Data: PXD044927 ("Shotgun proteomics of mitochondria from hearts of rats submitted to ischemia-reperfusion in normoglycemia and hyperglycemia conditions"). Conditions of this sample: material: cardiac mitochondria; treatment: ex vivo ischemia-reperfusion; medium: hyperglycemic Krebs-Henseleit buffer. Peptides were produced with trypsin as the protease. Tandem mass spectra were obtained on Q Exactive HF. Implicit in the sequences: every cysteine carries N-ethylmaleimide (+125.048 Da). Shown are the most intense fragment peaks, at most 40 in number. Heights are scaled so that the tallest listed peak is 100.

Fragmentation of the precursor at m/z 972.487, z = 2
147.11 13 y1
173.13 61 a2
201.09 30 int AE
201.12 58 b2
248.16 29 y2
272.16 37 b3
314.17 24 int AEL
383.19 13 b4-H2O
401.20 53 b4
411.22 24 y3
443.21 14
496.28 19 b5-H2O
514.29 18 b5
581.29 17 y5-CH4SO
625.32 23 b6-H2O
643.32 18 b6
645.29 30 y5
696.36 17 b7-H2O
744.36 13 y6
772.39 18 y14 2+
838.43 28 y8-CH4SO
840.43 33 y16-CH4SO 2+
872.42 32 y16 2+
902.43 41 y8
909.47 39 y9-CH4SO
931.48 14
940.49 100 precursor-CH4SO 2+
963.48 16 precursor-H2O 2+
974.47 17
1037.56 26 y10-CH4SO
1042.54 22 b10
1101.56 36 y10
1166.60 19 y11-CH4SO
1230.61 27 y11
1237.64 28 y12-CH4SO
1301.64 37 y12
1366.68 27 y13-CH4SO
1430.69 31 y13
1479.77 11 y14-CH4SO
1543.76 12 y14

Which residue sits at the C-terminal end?
Lysine (K).

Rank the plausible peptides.
TVAELEAEKAGTVSM[Oxidation]YTK 99%

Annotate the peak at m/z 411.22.
The ion observed at m/z 411.22 is y3. It represents the last 3 residues (YTK), charge 1+.

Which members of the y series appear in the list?
y1, y2, y3, y5, y6, y8, y10, y11, y12, y13, y14 and y16.

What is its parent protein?
proton-translocating NAD(P)(+) transhydrogenase (Nnt, A0A8I6A0P0), residues 509 to 526.

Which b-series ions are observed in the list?
b2, b3, b4, b5, b6 and b10.